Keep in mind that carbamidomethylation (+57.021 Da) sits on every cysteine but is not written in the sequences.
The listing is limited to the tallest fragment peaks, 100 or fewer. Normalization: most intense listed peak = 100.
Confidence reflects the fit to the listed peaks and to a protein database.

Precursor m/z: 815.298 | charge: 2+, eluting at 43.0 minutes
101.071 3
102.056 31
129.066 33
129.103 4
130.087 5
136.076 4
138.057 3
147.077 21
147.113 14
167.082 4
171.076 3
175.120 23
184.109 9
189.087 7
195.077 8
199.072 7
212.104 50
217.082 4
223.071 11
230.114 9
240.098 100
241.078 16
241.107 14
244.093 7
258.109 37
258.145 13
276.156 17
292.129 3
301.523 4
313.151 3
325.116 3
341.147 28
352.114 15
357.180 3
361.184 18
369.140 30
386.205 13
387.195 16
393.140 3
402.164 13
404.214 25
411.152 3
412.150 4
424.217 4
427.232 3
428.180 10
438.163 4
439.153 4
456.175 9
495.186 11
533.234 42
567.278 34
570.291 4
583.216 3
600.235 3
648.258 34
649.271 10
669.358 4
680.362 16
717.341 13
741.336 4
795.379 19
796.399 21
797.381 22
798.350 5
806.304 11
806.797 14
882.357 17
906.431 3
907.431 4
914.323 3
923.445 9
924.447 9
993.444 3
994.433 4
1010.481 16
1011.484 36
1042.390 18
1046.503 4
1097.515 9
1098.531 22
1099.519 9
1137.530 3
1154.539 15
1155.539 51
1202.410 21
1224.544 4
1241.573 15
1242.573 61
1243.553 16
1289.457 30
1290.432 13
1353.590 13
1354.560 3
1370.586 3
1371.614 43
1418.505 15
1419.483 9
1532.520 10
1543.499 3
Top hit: PNESCCSFDGDADR
Conf.: 0.99
Modified residues: only the fixed ones
Matched intensity: 26%
Species: Gallus gallus
Observed mass: 1628.581 Da
Order not fixed by the main ion series: P1-N2, S7-F8, G10-D11, A12-D13
Marked peaks:
y1 175.120
y3 361.184
y5 533.234
y6 648.258
y8 882.357
y9 1042.390
y11 1289.457
y12 1418.505
b2 212.104
b3 341.147
b4 428.180
b2-NH3 195.077
b4-NH3 411.152
a2 184.109
a3 313.151
precursor-H2O 2+ 806.304
precursor-NH3 2+ 806.797
int(GDA) 244.093
imm E 102.056

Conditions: Experimental condition: organism: Gallus gallus; fraction: high-pH fraction 7. Proteins were subjected to digestion with trypsin. The instrument in this experiment was Q Exactive; ions were fragmented by HCD.